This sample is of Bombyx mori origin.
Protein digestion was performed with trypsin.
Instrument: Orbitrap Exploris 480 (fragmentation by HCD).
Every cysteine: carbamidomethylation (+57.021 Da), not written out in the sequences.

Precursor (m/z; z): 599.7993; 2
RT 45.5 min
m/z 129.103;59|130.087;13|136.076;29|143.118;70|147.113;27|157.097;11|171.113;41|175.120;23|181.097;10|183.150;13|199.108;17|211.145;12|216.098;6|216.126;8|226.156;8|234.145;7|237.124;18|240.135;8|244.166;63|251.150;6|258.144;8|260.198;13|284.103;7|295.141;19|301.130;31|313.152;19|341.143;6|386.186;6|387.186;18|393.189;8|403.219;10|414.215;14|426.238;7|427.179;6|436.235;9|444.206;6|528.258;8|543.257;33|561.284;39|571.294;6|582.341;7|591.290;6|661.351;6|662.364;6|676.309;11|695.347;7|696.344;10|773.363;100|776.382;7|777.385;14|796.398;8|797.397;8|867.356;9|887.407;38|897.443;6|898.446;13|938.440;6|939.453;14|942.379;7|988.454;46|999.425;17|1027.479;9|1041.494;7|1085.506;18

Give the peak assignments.
ion	m/z
y7	773.36
y9	988.45
y5	561.28
y8	887.41
y10^2	543.26
y1	175.12
PTN-18 internal	295.14
PTN internal	313.15
y7^2	387.19
y10	1085.51
a2	183.15
b2	211.15
y6	676.31
b4	426.24
y8^2	444.21
parent-17^2	591.29
y3-17	386.19

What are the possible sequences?
IPTNPDGTPMR (prob. 99%)